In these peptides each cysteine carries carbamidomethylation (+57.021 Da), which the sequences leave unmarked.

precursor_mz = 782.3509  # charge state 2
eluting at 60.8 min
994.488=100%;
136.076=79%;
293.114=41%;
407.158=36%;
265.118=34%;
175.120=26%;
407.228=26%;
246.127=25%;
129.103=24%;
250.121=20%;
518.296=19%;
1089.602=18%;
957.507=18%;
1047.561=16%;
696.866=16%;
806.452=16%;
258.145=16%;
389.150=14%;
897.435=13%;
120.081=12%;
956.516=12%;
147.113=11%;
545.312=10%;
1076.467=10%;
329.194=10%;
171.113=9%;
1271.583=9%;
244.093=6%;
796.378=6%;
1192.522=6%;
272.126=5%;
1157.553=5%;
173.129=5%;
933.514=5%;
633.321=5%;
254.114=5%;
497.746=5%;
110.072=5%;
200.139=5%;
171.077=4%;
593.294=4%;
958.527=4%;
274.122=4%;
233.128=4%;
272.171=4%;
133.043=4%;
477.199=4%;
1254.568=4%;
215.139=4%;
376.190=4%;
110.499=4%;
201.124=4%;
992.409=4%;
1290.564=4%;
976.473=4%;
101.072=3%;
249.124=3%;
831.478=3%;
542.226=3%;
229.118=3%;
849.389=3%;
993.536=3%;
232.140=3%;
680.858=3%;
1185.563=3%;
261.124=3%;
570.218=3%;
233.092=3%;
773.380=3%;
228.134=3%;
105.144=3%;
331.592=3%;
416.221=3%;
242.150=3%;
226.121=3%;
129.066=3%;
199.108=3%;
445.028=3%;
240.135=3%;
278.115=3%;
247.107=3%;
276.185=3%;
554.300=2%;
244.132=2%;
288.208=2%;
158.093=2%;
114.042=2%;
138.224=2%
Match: YENYPTYDLTER
Reliability: 0.99
Other contenders: nothing close
PTMs: none
Monoisotopic mass: 1562.6889 Da
Share of listed intensity explained: 55%
Bonds covered: 8 of 11
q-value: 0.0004
From protein: Protein DEK (DEK, P35659)
Position in protein: 351-362
Protein's organism: Homo sapiens
Precursor neutral mass: 1562.687 Da
Fragment ions:
994.49 → y8
136.08 → immonium Y
293.11 → b2
407.16 → b3
265.12 → a2
175.12 → y1
250.12 → int(NY-CO)
518.30 → y4
389.15 → b3-H2O
897.44 → y7
171.11 → int(PT-CO)
1271.58 → y10
244.09 → int(EN)
796.38 → y6
1157.55 → y9
633.32 → y5
497.75 → y8++
233.13 → int(YP-CO)
477.20 → int(PTYD)
1254.57 → y10-NH3
215.14 → int(LT)
201.12 → int(DL-CO)
976.47 → y8-H2O
542.23 → a4
229.12 → int(DL)
261.12 → int(YP)
570.22 → b4
199.11 → int(PT)
278.12 → int(NY)
158.09 → y1-NH3

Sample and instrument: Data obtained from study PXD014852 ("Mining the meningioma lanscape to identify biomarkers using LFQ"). organism=Homo sapiens. The sample: material: brain tumor tissue; clinical group: meningioma. Digestion protease: trypsin. Measured on Q Exactive (HCD).